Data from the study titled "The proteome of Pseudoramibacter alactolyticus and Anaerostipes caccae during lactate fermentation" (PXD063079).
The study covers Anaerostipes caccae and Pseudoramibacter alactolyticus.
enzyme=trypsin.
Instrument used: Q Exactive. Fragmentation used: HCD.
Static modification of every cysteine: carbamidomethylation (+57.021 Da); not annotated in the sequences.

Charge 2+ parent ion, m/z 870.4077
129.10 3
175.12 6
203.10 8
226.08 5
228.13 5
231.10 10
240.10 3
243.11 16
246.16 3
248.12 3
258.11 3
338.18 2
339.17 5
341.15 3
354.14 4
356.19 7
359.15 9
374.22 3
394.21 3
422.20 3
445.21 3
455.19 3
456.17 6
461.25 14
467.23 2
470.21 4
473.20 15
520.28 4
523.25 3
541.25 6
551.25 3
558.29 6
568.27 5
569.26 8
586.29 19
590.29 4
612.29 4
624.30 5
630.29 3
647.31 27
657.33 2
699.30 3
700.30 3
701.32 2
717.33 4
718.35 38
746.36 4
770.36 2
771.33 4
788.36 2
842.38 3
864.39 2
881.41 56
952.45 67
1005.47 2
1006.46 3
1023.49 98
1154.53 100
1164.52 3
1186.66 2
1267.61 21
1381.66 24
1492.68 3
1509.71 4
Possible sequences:
#1 TEQNLMAAYAGESQAR [secure, 99%]
Elemental formula: C71H114N22O27S
Theoretical neutral mass: 1738.7944 Da
Mass error: +3.7 ppm
Backbone bonds with an ion: 14 of 15
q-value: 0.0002
Protein: Rubrerythrin (ANACAC_02855, B0MH93)
Residues whose order the peaks leave open: T1-E2
Peak identities:
129.10 3 unassigned
175.12 6 y1+
203.10 8 a2+
226.08 5 unassigned
228.13 5 int(NL)
231.10 10 b2+
240.10 3 int(EQ-H2O)
243.11 16 int(QN)
246.16 3 y2+
248.12 3 unassigned
258.11 3 int(EQ)
338.18 2 unassigned
339.17 5 unassigned
341.15 3 b3-H2O+
354.14 4 unassigned
356.19 7 int(QNL)
359.15 9 b3+
374.22 3 y3+
394.21 3 unassigned
422.20 3 unassigned
445.21 3 a4+
455.19 3 b4-H2O+
456.17 6 b4-NH3+
461.25 14 y4+
467.23 2 unassigned
470.21 4 unassigned
473.20 15 b4+
520.28 4 unassigned
523.25 3 unassigned
541.25 6 unassigned
551.25 3 unassigned
558.29 6 a5+
568.27 5 b5-H2O+
569.26 8 b5-NH3+
586.29 19 b5+
590.29 4 y5+
612.29 4 unassigned
624.30 5 unassigned
630.29 3 y6-NH3+
647.31 27 y6+
657.33 2 unassigned
699.30 3 b6-H2O+
700.30 3 b6-NH3+
701.32 2 y7-NH3+
717.33 4 b6+
718.35 38 y7+
746.36 4 y14-H2O++
770.36 2 b7-H2O+
771.33 4 b7-NH3+
788.36 2 b7+
842.38 3 b8-NH3+
864.39 2 y8-NH3+
881.41 56 y8+
952.45 67 y9+
1005.47 2 y10-H2O+
1006.46 3 y10-NH3+
1023.49 98 y10+
1154.53 100 y11+
1164.52 3 unassigned
1186.66 2 unassigned
1267.61 21 y12+
1381.66 24 y13+
1492.68 3 y14-NH3+
1509.71 4 y14+